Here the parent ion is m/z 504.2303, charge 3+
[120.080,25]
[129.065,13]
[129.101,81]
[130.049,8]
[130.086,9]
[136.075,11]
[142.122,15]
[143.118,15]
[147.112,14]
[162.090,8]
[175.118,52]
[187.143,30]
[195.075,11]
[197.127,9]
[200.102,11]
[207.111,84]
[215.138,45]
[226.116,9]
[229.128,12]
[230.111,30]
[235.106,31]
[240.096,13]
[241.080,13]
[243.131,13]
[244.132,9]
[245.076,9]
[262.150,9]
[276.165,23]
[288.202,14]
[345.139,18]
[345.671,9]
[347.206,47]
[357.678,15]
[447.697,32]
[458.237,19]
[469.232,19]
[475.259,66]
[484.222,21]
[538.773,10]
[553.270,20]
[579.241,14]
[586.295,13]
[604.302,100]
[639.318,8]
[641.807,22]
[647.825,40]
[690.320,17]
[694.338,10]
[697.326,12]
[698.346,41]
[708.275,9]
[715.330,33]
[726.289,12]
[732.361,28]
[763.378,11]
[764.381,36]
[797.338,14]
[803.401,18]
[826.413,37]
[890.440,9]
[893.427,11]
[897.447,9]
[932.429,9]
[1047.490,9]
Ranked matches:
#1 SFTQDEAQEQATR | confident, 99%
Mods: none
Elemental formula: C61H95N19O26
Precursor error: -0.3 ppm
Explained intensity: 47%
Protein: Eukaryotic translation initiation factor 3 subunit A (egl-45, P34339)
Protein's organism: Caenorhabditis elegans
Order taken from the database: S1-F2, T3-Q4
Annotated peaks: 175.12: y1 | 276.17: y2 | 347.21: y3 | 475.26: y4 | 604.30: y5 | 732.36: y6 | 803.40: y7 | 932.43: y8 | 1047.49: y9 | 235.11: b2 | 579.24: b5 | 708.28: b6 | 458.24: y4-17 | 229.13: y4-18^2+ | 586.30: y5-18 | 715.33: y6-17 | 357.68: y6-18^2+ | 207.11: a2 | 200.10: internal-AQ | 230.11: internal-TQ | 245.08: internal-DE | 345.14: internal-TQD | 120.08: immonium F

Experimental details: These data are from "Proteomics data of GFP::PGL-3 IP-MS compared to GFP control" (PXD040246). The sample originates from Caenorhabditis elegans. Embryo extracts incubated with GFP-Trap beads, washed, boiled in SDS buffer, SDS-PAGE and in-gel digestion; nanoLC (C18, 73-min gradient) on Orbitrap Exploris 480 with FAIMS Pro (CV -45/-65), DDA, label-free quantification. The sample: material: embryos; treatment: heat stress (26 °C); extract: GFP-Trap immunoprecipitation. Enzyme used for proteolysis: trypsin. Tandem mass spectra were obtained on Orbitrap Exploris 480 by means of HCD fragmentation.